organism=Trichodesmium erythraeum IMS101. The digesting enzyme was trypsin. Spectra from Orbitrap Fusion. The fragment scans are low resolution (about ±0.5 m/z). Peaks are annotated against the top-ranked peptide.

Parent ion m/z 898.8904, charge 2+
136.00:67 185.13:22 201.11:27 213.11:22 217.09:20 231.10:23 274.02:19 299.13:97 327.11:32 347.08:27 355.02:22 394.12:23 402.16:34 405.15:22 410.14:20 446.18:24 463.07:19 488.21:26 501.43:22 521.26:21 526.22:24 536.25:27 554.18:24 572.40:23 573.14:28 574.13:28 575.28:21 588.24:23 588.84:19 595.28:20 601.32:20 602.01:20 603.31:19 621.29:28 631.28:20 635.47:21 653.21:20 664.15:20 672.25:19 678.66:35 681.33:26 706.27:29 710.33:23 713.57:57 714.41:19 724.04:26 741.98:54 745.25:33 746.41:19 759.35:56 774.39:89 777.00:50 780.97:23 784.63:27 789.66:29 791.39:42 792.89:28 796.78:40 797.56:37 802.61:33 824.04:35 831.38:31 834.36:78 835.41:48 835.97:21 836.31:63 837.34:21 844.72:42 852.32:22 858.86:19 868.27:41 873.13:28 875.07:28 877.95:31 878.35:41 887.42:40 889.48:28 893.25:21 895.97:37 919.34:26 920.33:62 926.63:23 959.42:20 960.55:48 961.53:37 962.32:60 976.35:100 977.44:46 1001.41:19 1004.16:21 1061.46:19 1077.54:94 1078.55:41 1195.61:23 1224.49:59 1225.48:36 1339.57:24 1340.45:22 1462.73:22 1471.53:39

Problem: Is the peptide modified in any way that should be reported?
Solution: Yes, the following: carbamidomethylation on C8.

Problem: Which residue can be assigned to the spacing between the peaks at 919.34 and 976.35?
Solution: The gap is 57.01, which matches glycine (G), residue mass 57.02.

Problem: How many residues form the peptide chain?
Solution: Length: 15 residues.

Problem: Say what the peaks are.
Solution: 274.02 -> y2; 501.43 -> y4; 588.24 -> y5; 759.35 -> y7; 919.34 -> y8; 976.35 -> y9; 1077.54 -> y10; 1224.49 -> y11; 1339.57 -> y12; 327.11 -> b2; 573.14 -> b4; 878.35 -> b7; 959.42 -> y9-NH3; 299.13 -> a2; 977.44 -> y9 13C; 1078.55 -> y10 13C; 1225.48 -> y11 13C; 1340.45 -> y12 13C

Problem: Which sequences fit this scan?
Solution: YYMDFTGC[+57.0215]GNSLNVR
ID confidence: 99%

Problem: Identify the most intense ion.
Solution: The ion observed at m/z 976.35 is y9. It represents the last 9 residues (GCGNSLNVR), charge 1+.

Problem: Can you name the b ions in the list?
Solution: b2, b4 and b7.